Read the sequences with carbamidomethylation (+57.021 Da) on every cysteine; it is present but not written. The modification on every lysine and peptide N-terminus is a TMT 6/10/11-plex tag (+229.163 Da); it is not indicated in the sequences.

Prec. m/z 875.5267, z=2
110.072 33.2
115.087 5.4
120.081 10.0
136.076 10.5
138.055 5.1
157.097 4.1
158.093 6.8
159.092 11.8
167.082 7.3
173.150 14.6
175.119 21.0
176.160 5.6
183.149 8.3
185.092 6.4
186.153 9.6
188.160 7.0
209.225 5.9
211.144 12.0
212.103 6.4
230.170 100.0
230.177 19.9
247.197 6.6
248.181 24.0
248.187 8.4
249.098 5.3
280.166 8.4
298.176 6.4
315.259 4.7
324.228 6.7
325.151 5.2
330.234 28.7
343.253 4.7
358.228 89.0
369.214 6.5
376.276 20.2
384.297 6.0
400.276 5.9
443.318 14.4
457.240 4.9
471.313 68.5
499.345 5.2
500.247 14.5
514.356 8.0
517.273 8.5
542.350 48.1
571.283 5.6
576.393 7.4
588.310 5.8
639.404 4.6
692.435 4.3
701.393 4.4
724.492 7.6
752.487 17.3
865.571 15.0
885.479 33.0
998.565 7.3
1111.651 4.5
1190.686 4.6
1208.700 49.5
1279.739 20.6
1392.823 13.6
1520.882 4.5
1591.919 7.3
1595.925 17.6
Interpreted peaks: 175.119 -> y1 +R; 517.273 -> y5; 588.310 -> y6 +A; 701.393 -> y7 +L; 885.479 -> y9 +PS; 998.565 -> y10 +L; 1111.651 -> y11 +L; 1208.700 -> y12 +P; 1279.739 -> y13 +A; 1392.823 -> y14 +L; 358.228 -> b1 +Q; 471.313 -> b2 +L; 542.350 -> b3 +A; 639.404 -> b4 +P; 752.487 -> b5 +L; 865.571 -> b6 +L; 158.093 -> y1-NH3; 500.247 -> y5-NH3; 571.283 -> y6-NH3; 1190.686 -> y12-H2O; 330.234 -> a1; 443.318 -> a2; 514.356 -> a3; 724.492 -> a5; 157.097 -> internal PS-CO; 167.082 -> internal PS-H2O; 183.149 -> internal PL-CO; 185.092 -> internal PS; 211.144 -> internal PL; 280.166 -> internal LPS-H2O; 298.176 -> internal LPS; 324.228 -> internal PLL; 369.214 -> internal PSLA; 230.170 -> intact tag
Interpretation: QLAPLLPSLAPSSAR 0.99
Modifications: only the fixed ones
Molecular formula: C76[13C]4H137N20[15N]O22
Mass error: +2.1 ppm
Matched intensity: 70%
Bonds covered: 10 of 14
From protein: Heterogeneous nuclear ribonucleoprotein D-like (HNRNPDL, O14979)
Order taken from the database: P7-S8, P11-A14

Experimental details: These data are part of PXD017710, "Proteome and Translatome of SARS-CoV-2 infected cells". organism=Homo sapiens. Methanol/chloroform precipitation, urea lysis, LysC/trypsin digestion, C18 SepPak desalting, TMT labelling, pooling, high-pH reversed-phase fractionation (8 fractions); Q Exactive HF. Sample conditions: run type: fraction series; material: cells; fraction: 8. Cleavage enzyme: trypsin. For these measurements the instrument was Q Exactive HF and fragmentation was done by HCD.